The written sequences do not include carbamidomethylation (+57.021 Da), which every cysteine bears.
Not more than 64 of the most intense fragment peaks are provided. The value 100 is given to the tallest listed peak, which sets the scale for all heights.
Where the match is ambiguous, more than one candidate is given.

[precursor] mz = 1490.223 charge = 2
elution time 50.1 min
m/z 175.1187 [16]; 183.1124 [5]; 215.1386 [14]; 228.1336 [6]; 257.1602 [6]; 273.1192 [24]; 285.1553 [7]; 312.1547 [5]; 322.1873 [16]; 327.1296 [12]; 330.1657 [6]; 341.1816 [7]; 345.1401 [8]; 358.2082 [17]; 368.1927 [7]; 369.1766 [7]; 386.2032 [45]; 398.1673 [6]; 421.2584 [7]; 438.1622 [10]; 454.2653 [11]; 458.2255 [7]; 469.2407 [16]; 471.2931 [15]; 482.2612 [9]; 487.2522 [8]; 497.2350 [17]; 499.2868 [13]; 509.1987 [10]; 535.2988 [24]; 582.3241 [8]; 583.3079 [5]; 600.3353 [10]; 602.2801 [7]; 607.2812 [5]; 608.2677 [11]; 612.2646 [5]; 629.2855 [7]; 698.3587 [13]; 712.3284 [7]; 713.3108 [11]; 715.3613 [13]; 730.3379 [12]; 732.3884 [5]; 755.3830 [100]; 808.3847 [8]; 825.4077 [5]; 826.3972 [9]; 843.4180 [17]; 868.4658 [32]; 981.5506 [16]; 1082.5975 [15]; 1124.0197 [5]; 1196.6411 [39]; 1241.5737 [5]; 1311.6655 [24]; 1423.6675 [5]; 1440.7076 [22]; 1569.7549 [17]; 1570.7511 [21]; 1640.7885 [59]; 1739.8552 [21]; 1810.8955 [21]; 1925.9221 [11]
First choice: ITGNITDQPNDAVAEEDNTLIGYNVFR
Estimated probability: 99%
Mods: none
Theoretical neutral mass: 2978.4258 Da
Backbone bonds with an ion: 23 of 26
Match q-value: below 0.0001
Neutral mass: 2978.431 Da
Matched peaks:
- y1, 175.1187
- b2, 215.1386
- internal-NI, 228.1336
- internal-TGN, 273.1192
- internal-GNI, 285.1553
- internal-ITD-H2O, 312.1547
- y2, 322.1873
- internal-PND, 327.1296
- internal-ITD, 330.1657
- internal-TDQ, 345.1401
- a4, 358.2082
- b4-H2O, 368.1927
- b4-NH3, 369.1766
- b4, 386.2032
- internal-PNDA, 398.1673
- y3, 421.2584
- internal-ITDQ, 458.2255
- a5, 471.2931
- b5-NH3, 482.2612
- internal-PNDAV, 497.2350
- b5, 499.2868
- y4, 535.2988
- b6-H2O, 582.3241
- b6-NH3, 583.3079
- b6, 600.3353
- y5, 698.3587
- b7, 715.3613
- y6, 755.3830
- b8-H2O, 825.4077
- b8-NH3, 826.3972
- b8, 843.4180
- y7, 868.4658
- y8, 981.5506
- y9, 1082.5975
- y10, 1196.6411
- y11, 1311.6655
- y12, 1440.7076
- y13, 1569.7549
- y13 isotope, 1570.7511
- y14, 1640.7885
- y15, 1739.8552
- y16, 1810.8955
- y17, 1925.9221

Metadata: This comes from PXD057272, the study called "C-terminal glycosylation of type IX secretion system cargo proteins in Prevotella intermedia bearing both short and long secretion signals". The sample comes from Prevotella intermedia ATCC 25611 = DSM 20706. Experimental condition: strain: ATCC 25611; medium: brain-heart infusion and tryptic soy broth with hemin, vitamin K and cysteine; time: 24 h growth. Cleavage enzyme: trypsin. Note that the instrument was Orbitrap Fusion Lumos.